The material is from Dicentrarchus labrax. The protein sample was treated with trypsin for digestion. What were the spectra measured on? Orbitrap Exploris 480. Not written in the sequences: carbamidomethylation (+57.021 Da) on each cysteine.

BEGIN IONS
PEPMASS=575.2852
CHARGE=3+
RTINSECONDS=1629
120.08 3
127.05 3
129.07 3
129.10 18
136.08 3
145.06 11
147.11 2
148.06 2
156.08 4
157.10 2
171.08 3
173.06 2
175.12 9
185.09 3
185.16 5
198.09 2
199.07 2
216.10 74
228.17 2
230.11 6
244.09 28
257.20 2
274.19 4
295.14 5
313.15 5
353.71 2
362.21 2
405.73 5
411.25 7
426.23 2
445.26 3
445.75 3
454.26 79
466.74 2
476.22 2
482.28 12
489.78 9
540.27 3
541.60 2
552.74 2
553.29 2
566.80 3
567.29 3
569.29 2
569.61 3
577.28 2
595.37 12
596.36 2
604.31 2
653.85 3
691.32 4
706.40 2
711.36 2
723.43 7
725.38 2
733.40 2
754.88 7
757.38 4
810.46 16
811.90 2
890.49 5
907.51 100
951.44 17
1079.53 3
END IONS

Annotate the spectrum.
y1 +R: 175.12
y4 +CLE: 577.28
y5 +N: 691.32
y7 +PY: 951.44
y7²⁺: 476.22
y8 +K: 1079.53
y8²⁺: 540.27
y9²⁺ +K: 604.31
y10²⁺ +V: 653.85
y11²⁺ +D: 711.36
y12²⁺ +S: 754.88
y13²⁺ +N: 811.90
y13³⁺: 541.60
b2 +TN: 216.10
b2-H2O: 198.09
b2-NH3: 199.07
precursor-H2O³⁺: 569.29
precursor-NH3³⁺: 569.61
immonium Y: 136.08

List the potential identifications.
{"TNSDVKKPYNCLER": "99%"}